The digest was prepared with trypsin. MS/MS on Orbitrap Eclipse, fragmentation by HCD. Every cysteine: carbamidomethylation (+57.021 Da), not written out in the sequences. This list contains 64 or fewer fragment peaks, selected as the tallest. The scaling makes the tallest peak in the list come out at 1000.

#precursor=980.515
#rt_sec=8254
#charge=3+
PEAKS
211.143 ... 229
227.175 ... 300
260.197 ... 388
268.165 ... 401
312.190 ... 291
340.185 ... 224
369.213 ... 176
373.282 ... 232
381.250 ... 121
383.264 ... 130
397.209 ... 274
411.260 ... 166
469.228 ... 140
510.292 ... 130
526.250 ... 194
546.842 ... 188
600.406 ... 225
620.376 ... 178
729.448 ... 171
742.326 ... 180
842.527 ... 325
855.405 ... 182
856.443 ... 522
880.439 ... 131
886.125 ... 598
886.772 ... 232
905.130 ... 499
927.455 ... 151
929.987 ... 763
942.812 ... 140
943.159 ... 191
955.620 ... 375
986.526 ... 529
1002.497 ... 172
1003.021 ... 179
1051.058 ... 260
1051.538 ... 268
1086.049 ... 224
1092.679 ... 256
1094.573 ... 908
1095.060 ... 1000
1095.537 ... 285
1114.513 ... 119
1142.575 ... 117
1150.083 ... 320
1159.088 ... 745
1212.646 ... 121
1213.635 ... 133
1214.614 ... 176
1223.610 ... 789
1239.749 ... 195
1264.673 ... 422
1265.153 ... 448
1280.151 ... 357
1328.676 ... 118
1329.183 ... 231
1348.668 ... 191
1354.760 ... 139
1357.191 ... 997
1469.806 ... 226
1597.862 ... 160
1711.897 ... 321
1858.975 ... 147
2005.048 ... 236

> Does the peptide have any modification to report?
Negative.

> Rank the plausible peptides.
#1 IIGPLEESELFNQDDFHLLENIILK | near certain, 99%

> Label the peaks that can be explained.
{"260.197": "y2", "373.282": "y3", "600.406": "y5", "729.448": "y6", "842.527": "y7", "955.620": "y8", "1092.679": "y9", "546.842": "y9^2", "1239.749": "y10", "620.376": "y10^2", "1354.760": "y11", "1469.806": "y12", "1597.862": "y13", "1711.897": "y14", "856.443": "y14^2", "1858.975": "y15", "929.987": "y15^2", "986.526": "y16^2", "1051.058": "y17^2", "1094.573": "y18^2", "1159.088": "y19^2", "1223.610": "y20^2", "1280.151": "y21^2", "1328.676": "y22^2", "886.125": "y22^3", "1357.191": "y23^2", "905.130": "y23^3", "227.175": "b2", "381.250": "b4", "1086.049": "y18-17^2", "1150.083": "y19-18^2", "1214.614": "y20-18^2", "1348.668": "y23-17^2", "211.143": "int(PL)", "268.165": "int(IGP)", "340.185": "int(PLE)", "397.209": "int(GPLE)", "469.228": "int(PLEE)", "1329.183": "y22^2 13C"}